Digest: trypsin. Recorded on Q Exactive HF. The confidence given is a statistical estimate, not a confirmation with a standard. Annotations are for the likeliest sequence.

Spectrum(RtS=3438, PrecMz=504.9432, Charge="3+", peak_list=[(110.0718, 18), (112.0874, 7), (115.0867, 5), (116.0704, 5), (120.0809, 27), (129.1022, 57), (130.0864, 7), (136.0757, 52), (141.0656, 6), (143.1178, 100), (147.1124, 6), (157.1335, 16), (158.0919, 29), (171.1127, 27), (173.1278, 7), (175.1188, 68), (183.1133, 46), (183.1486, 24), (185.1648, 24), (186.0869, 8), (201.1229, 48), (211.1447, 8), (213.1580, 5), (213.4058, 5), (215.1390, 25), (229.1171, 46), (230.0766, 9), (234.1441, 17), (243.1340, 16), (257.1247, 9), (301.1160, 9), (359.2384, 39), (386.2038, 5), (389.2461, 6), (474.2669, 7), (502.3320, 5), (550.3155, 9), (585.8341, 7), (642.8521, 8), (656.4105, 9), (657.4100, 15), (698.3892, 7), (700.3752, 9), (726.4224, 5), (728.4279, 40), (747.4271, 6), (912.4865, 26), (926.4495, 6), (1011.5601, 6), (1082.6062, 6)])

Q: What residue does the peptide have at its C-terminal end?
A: The residue is arginine (R).

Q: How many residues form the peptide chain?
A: 14 residues long.

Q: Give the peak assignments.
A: {"175.1188": "y1", "359.2384": "y3", "474.2669": "y4", "550.3155": "y10++", "585.8341": "y11++", "642.8521": "y12++", "700.3752": "y13++", "229.1171": "b2", "158.0919": "y1-NH3", "726.4224": "y6-NH3", "912.4865": "y8-NH3", "1011.5601": "y9-NH3", "1082.6062": "y10-NH3", "201.1229": "a2", "257.1247": "internal NAA", "301.1160": "internal DNA", "112.0874": "imm(R-NH3)"}

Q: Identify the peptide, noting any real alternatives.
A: LDNAAVGELRDLAR
Match probability: 99%
Other contenders: none in contention

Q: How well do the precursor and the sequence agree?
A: A theoretical m/z of 504.9425 puts the error at +1.4 ppm.

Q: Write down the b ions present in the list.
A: b2.

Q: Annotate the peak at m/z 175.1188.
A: m/z 175.1188 represents y1, namely the last residue (R), charge 1+.

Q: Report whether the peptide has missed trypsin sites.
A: 1, C-terminal to R10.